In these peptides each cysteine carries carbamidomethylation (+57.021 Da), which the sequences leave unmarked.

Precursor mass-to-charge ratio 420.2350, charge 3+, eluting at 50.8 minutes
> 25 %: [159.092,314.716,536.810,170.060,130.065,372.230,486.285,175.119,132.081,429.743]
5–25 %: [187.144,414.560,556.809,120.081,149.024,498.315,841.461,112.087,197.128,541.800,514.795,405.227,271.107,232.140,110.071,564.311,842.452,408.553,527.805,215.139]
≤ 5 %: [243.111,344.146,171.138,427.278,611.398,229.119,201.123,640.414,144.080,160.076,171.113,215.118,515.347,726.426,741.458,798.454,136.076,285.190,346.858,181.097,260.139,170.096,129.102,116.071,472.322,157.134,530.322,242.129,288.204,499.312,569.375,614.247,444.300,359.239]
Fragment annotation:
112.087 → imm. R-NH3
159.092 → imm. W
175.119 → y1
187.144 → internal-TL-CO
197.128 → internal-TL-H2O
201.123 → internal-LD-CO
215.139 → internal-TL
229.119 → internal-LD
260.139 → a2
314.716 → y5++
344.146 → internal-LDD
372.230 → y6++
414.560 → precursor-NH3+++
427.278 → y3-NH3
429.743 → y7++
444.300 → y3
486.285 → y8++
498.315 → y4-NH3
515.347 → y4
527.805 → y9-H2O++
536.810 → y9++
611.398 → y5-NH3
726.426 → y6-NH3
841.461 → y7-NH3
Call: WTLDDLALRR
ID confidence: confident
Modified residues: none
Intensity explained: 63%
Backbone bonds with an ion: 8 of 9
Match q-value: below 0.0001
Source protein: Mycothiol acetyltransferase (mshD, Q0RS64)
Measured neutral mass: 1257.683 Da
Order not fixed by the main ion series: L8-R9

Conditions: The sample derives from Frankia alni ACN14a. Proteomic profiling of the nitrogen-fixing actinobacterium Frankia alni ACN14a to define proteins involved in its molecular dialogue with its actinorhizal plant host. Recorded for this sample: strain: ACN14a. Proteolysis: trypsin. Recorded on Q Exactive.